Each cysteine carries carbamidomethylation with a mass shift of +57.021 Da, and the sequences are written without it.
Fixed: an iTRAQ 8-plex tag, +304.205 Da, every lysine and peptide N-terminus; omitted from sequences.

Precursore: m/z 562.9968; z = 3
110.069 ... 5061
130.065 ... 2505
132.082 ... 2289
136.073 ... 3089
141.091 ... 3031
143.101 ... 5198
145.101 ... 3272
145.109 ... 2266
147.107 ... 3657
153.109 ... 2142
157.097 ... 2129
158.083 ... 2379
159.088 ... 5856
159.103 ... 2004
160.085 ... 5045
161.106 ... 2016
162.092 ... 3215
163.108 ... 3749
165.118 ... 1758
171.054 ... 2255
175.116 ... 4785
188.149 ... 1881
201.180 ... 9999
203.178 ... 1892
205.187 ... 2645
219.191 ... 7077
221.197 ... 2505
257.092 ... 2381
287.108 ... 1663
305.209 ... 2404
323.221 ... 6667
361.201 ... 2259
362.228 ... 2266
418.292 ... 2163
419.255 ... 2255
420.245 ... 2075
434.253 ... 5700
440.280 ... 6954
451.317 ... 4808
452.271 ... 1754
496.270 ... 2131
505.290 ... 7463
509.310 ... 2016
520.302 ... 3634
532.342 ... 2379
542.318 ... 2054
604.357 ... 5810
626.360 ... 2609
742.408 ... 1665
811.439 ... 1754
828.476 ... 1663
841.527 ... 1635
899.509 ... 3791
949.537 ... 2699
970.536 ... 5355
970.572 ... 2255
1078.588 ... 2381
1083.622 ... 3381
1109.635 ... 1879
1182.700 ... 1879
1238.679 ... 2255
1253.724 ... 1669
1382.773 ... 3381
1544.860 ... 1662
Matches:
1. EAVERFAEK - 0.85
Mods: only the fixed ones | Chemical formula: C61[13C]14H123N19[15N]2O22 | Precursor error: +7.3 ppm | Cleavages seen: 4 of 8 | Order taken from the database: E4-E8
Fragment ions: 434.25: b(1)+, 451.32: y(1)+, 505.29: b(2)+, 542.32: y(6)++, 604.36: b(3)+, 1083.62: y(6)+, 1182.70: y(7)+, 1253.72: y(8)+

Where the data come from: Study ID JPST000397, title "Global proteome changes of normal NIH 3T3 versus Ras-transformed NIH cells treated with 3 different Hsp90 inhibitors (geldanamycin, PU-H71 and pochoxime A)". The analysed material came from Mus musculus. The digesting enzyme was trypsin. The experiment used TripleTOF 5600 as its mass spectrometer.